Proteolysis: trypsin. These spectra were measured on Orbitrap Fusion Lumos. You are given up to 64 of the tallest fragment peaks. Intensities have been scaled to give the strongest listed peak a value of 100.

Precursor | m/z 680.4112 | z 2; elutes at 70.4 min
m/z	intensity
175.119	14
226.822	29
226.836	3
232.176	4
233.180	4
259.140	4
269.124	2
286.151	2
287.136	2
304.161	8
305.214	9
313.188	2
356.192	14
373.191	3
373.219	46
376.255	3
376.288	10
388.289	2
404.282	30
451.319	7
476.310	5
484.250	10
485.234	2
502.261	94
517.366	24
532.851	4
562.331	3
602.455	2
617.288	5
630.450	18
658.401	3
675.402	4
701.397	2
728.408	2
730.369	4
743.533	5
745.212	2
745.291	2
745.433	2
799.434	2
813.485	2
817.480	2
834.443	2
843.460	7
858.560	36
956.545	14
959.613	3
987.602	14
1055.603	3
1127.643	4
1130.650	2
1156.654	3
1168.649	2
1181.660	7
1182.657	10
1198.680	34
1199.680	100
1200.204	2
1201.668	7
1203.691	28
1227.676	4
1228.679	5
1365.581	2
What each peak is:
y1 +R 175.119
y3 +PT 373.219
y4 +E 502.261
y5 +D 617.288
y6 +L 730.369
y7 +I 843.460
y8 +L 956.545
b1 +[TMTpro]-V 404.282
b2 +L 517.366
b3 +I 630.450
b4 +L 743.533
b5 +D 858.560
b6 +E 987.602
y2-NH3 259.140
y3-NH3 356.192
y4-H2O 484.250
y4-NH3 485.234
a1 376.288
a3 602.455
a6 959.613
cleaved tag 305.214
Proposed peptides:
* [TMTpro]-VLILDEPTR, likely, 65%
* [TMTpro]-VILLDEPTR, unlikely, 35%
Leucine and isoleucine cannot be told apart here.
Observed mass: 1358.808 Da